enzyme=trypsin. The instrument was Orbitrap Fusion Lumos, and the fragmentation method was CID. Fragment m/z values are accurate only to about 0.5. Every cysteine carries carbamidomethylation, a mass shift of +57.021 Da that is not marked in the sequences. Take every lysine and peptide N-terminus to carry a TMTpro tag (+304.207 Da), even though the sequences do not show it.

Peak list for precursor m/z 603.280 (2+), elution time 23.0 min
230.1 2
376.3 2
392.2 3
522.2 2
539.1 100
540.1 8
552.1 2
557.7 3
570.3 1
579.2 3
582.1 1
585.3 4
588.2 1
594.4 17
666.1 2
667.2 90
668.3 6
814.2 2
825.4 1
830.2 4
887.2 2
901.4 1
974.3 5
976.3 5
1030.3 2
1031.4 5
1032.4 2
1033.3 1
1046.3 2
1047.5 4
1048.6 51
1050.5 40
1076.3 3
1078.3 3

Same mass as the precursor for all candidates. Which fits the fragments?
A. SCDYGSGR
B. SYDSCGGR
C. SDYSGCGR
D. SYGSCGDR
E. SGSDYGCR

A, namely SCDYGSGR.

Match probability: 99%
Ions assigned: {"b1": 392.2, "y5": 539.1, "y5 isotope": 540.1, "b2": 552.1, "precursor-18^2": 594.4, "b3": 667.2, "b3 isotope": 668.3, "y7": 814.2, "b4": 830.2, "b5": 887.2, "b6": 974.3, "b7": 1031.4, "b7 isotope": 1032.4}